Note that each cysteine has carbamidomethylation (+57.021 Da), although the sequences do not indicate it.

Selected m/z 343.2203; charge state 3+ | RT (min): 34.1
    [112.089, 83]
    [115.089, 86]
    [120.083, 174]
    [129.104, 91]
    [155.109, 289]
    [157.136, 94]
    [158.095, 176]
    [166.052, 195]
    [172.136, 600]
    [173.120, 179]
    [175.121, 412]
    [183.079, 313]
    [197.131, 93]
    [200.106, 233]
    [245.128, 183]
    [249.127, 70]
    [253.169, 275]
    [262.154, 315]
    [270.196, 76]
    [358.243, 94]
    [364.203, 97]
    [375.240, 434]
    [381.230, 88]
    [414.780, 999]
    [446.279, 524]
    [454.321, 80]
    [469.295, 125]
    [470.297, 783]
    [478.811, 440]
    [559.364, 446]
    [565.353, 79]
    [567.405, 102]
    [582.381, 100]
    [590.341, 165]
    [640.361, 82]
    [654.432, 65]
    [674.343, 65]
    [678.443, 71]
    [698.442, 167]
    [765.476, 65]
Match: AQRIIALSR
Estimated confidence: 98%
Error: +9.0 ppm
Matched intensity: 64%
Cleavages seen: 7 of 8
Precursor neutral mass: 1026.639 Da
Fragment assignments: {"imm. R-NH3": 112.09, "y1-NH3": 158.10, "y1": 175.12, "b2-NH3": 183.08, "b2": 200.11, "y2-NH3": 245.13, "y2": 262.15, "int RI": 270.20, "y3": 375.24, "y7²⁺": 414.78, "y4": 446.28, "int RIIA": 454.32, "b4": 469.30, "y8-NH3²⁺": 470.30, "y8²⁺": 478.81, "y5": 559.36, "b5-NH3": 565.35, "b5": 582.38}

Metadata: Sample: Homo sapiens. The experiment used HCD for fragmentation.